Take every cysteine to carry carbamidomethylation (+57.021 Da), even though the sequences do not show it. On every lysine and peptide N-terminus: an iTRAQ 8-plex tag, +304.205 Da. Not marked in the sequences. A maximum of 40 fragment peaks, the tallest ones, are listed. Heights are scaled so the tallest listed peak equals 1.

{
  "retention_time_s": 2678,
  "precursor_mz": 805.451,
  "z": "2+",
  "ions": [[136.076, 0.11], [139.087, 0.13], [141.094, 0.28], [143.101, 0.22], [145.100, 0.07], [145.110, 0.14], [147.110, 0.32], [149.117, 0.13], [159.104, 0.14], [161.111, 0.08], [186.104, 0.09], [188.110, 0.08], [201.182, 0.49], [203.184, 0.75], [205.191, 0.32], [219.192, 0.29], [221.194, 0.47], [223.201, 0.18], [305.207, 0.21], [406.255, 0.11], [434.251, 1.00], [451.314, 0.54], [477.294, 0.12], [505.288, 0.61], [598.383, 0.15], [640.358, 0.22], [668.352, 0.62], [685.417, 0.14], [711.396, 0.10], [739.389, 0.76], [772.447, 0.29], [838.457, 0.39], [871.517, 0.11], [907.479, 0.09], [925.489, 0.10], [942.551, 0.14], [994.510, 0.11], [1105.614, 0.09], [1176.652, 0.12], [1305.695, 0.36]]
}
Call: EAYAVSSFK, probability 99%
Modified residues: only the fixed ones
Elemental formula: C60[13C]14H116N16[15N]2O21
Intensity explained: 55%
Neutral mass: 1608.887 Da
Termini: one end was not made by the enzyme
Order not fixed by the main ion series: none
Peak identities: 434.25 is b1; 739.39 is b4; 668.35 is b3; 505.29 is b2; 451.31 is y1; 838.46 is b5; 772.45 is y4; 640.36 is a3; 598.38 is y2; 685.42 is y3; 942.55 is y6; 1176.65 is y8; 477.29 is a2; 406.26 is a1; 994.51 is b7-H2O; 871.52 is y5; 136.08 is imm(Y); 925.49 is b6; 711.40 is a4; 907.48 is b6-H2O; 1105.61 is y7

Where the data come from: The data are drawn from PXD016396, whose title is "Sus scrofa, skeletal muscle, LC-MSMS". Species: Sus scrofa domesticus. Proteolysis was carried out with trypsin. Mass spectrometer: Orbitrap Fusion. Fragmentation method: HCD.